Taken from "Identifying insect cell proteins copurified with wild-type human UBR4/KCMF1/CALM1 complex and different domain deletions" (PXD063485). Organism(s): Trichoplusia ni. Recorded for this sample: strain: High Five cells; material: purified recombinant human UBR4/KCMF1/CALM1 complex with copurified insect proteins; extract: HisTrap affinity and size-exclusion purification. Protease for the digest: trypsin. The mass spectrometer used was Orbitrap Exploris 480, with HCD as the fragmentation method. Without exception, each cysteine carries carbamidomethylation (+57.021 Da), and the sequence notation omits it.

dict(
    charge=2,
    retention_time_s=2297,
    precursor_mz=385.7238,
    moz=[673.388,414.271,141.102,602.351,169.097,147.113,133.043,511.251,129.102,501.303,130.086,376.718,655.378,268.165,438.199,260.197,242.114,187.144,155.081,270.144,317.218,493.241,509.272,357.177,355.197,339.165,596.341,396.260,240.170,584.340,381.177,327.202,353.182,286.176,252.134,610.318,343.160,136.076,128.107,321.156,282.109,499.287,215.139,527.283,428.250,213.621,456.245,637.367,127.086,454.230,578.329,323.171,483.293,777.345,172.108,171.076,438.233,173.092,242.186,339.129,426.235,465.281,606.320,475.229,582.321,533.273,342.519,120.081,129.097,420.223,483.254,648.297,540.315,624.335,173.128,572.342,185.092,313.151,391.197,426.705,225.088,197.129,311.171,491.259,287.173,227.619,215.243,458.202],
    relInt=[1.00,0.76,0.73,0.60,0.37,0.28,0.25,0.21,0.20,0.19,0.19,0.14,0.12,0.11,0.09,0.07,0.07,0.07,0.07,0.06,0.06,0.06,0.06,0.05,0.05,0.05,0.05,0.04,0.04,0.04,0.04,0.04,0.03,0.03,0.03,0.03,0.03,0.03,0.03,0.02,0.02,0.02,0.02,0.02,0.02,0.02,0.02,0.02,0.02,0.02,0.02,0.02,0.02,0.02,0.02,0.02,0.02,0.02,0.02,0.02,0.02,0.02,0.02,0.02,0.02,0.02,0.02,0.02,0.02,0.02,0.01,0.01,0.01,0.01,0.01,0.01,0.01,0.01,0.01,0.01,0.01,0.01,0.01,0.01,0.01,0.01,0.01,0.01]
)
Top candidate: PATSPGLK
Confidence: high, 99%
Other candidates: none
Molecular formula: C34H59N9O11
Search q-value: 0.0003
Source protein: Cyclin-T-like (LOC113504303, A0A7E5WQB7)
Protein positions: 728-735
Precursor neutral mass: 769.433 Da
Termini: one end was not made by the enzyme
Residues the ladder does not order: none
Ions assigned: 127.086 internal-PG-CO, 129.102 y1-H2O, 130.086 y1-NH3, 141.102 a2, 147.113 y1, 155.081 internal-PG, 169.097 b2, 173.092 internal-AT, 185.092 internal-SP, 242.114 internal-SPG, 242.186 y2-H2O, 252.134 b3-H2O, 260.197 y2, 268.165 internal-PGL, 270.144 b3, 317.218 y3, 339.165 b4-H2O, 343.160 internal-TSPG, 355.197 internal-SPGL, 357.177 b4, 376.718 prec-H2O^2, 396.260 y4-H2O, 414.271 y4, 426.235 a5, 454.230 b5, 483.254 a6, 483.293 y5-H2O, 493.241 b6-H2O, 501.303 y5, 511.251 b6, 584.340 y6-H2O, 596.341 a7, 602.351 y6, 606.320 b7-H2O, 624.335 b7, 655.378 y7-H2O, 673.388 y7